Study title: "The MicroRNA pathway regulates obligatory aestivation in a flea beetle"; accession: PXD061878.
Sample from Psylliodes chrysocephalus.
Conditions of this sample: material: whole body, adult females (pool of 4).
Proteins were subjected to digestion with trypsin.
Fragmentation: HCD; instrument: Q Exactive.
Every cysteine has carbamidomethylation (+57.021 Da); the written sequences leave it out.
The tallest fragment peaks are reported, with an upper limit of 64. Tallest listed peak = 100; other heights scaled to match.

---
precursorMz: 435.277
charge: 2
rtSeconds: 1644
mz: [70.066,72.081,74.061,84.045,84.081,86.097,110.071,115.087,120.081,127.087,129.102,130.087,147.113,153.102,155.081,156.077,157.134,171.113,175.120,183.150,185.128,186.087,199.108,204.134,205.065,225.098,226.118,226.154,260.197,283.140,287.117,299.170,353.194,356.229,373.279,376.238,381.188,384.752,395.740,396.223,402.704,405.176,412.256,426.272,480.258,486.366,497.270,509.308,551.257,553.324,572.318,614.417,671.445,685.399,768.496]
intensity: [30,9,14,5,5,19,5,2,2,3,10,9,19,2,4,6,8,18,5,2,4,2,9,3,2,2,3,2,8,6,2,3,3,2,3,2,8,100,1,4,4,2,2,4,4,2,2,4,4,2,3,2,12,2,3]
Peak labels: 147.113 is y1 +K | 260.197 is y2 +L | 373.279 is y3 +L | 486.366 is y4 +I | 614.417 is y5 +Q | 671.445 is y6 +G | 768.496 is y7 +P | 384.752 is y7++ | 199.108 is b2 +TP | 497.270 is b5 +GQI | 129.102 is y1-H2O | 130.087 is y1-NH3 | 376.238 is y7-NH3++ | 74.061 is a1 | 171.113 is a2 | 426.272 is prec-H2O++ | 127.087 is internal PG-CO | 155.081 is internal PG | 186.087 is internal GQ | 283.140 is internal PGQ | 299.170 is internal GQI | 396.223 is internal PGQI | 412.256 is internal GQIL | 509.308 is internal PGQIL | 70.066 is immonium P | 84.045 is immonium Q-NH3 | 84.081 is immonium K-NH3 | 86.097 is immonium L/I
Likeliest peptide: TPGQILLK (99%)
Monoisotopic mass: 868.5382 Da
Cleavages seen: 7 of 7
Protein match: NADP-dependent oxidoreductase domain-containing protein (PSYICH_LOCUS10768, A0A9P0D1Q9)
Location: 252-259
Order taken from the database: none